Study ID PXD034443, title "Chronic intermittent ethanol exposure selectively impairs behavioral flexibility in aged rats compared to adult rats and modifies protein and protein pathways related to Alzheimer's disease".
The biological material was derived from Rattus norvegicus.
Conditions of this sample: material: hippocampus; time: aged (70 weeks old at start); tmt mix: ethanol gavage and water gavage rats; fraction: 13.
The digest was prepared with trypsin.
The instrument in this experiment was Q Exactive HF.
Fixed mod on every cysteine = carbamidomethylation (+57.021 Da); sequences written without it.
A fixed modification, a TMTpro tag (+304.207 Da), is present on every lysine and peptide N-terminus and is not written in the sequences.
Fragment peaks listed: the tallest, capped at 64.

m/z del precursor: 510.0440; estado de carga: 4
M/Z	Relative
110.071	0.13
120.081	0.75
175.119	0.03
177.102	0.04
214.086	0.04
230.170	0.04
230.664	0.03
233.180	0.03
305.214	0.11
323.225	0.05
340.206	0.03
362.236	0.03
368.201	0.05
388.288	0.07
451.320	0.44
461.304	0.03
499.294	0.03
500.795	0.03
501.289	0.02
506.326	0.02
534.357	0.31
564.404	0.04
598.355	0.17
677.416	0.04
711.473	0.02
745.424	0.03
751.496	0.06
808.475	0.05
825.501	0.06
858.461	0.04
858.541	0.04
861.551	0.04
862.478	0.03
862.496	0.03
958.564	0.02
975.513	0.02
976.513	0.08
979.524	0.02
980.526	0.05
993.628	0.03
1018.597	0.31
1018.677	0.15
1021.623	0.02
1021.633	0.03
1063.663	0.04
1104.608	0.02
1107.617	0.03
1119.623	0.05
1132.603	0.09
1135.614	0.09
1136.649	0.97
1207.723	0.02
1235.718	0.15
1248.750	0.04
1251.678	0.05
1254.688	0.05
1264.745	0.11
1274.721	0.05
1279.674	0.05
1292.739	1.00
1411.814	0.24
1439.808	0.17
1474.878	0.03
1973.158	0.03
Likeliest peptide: GHGLRPVDVGFM[Oxidation]K
ID confidence: 99%
Modifications: oxidation on M12; Formula: C79[13C]14H151N21[15N]4O23S; Theoretical neutral mass: 2036.1486 Da; Precursor error: -0.9 ppm; Intensity explained: 71%; Measured neutral mass: 2036.147 Da; Specificity: one end was not made by the enzyme; Stretches of unproven order: G3-R5, P6-V7
Fragment ions: 110.071 imm H; 120.081 imm F; 305.214 tag ion; 362.236 b1; 451.320 y1; 499.294 b2; 534.357 y2-CH4SO; 598.355 y2; 745.424 y3; 808.475 b5-NH3; 825.501 b5; 993.628 a7; 1021.623 b7; 1119.623 b8-NH3; 1136.649 b8; 1207.723 a9; 1235.718 b9; 1264.745 a10; 1274.721 b10-H2O; 1292.739 b10; 1411.814 a11; 1439.808 b11; 1474.878 y11-CH4SO